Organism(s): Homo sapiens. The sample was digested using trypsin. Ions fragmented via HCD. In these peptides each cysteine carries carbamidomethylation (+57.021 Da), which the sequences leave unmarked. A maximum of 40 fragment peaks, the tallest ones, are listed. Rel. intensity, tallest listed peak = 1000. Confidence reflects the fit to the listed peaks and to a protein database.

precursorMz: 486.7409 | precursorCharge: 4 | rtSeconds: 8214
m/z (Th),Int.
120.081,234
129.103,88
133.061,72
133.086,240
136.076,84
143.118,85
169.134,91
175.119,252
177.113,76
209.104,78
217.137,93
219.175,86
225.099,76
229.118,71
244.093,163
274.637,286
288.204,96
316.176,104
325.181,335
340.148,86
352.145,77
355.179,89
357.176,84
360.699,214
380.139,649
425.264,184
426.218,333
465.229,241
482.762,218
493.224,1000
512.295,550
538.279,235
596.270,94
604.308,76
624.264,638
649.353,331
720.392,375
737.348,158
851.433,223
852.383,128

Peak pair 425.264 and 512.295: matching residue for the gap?
The spacing of 87.031 matches serine (S), whose residue mass is 87.032.

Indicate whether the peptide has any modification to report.
Yes, it bears cyclisation to pyroglutamate on the N-terminus.

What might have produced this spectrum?
(-17.03)-QMHLMIDQLMAHSHLR
Confidence: 99%
Other candidates: -

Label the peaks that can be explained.
y(1) +R 175.12
y(2) +L 288.20
y(3) +H 425.26
y(4) +S 512.30
y(5) +H 649.35
y(5)^2 325.18
y(6) +A 720.39
y(6)^2 360.70
y(7) +M 851.43
y(7)^2 426.22
y(8)^2 +L 482.76
y(10)^2 +DQ 604.31
b(3) +(-17.03)-QMH 380.14
b(4) +L 493.22
b(5) +M 624.26
b(6) +I 737.35
b(7) +D 852.38
y(5)-H2O^2 316.18
y(9)-NH3^2 538.28
a(3) 352.15
a(4) 465.23
a(5) 596.27
int AH 209.10
int HS 225.10
int ID 229.12
int DQ 244.09
int IDQ 357.18